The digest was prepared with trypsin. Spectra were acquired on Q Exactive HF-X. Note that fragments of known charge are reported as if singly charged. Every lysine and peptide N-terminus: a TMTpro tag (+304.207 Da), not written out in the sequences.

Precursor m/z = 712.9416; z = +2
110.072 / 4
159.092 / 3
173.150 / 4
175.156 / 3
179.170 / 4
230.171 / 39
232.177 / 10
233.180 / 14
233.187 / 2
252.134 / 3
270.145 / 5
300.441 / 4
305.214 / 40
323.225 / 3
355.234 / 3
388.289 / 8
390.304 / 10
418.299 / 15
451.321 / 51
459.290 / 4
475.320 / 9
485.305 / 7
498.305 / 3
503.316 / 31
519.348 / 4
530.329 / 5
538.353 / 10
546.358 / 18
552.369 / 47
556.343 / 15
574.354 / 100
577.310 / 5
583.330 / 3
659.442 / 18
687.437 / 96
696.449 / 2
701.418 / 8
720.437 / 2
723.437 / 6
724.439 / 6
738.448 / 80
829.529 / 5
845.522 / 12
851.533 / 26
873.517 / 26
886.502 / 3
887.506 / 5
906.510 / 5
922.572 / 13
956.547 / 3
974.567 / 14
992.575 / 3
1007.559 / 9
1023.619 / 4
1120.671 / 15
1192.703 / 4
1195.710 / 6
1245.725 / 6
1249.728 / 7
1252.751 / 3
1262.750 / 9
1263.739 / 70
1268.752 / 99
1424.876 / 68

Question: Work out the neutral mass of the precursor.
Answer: Computed: 1423.869 Da. Method: (m/z − 1.00728) × 2.

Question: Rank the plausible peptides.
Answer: PTAIWTK [0.99]

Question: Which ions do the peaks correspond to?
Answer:
* 451.321 = y1+ +K
* 552.369 = y2+ +T
* 738.448 = y3+ +W
* 851.533 = y4+ +I
* 922.572 = y5+ +A
* 1023.619 = y6+ +T
* 503.316 = b2+ +PT
* 574.354 = b3+ +A
* 687.437 = b4+ +I
* 873.517 = b5+ +W
* 974.567 = b6+ +T
* 720.437 = y3-H2O+
* 485.305 = b2-H2O+
* 556.343 = b3-H2O+
* 956.547 = b6-H2O+
* 475.320 = a2+
* 546.358 = a3+
* 659.442 = a4+
* 845.522 = a5+
* 1424.876 = parent+
* 159.092 = immonium W
* 305.214 = cleaved tag

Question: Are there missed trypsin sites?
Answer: It has none.

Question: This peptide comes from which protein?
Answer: Titin (TTN, Q8WZ42), residues 33808 to 33814.

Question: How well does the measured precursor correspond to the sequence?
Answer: Theoretical m/z = 712.9415, thus error = +0.2 ppm.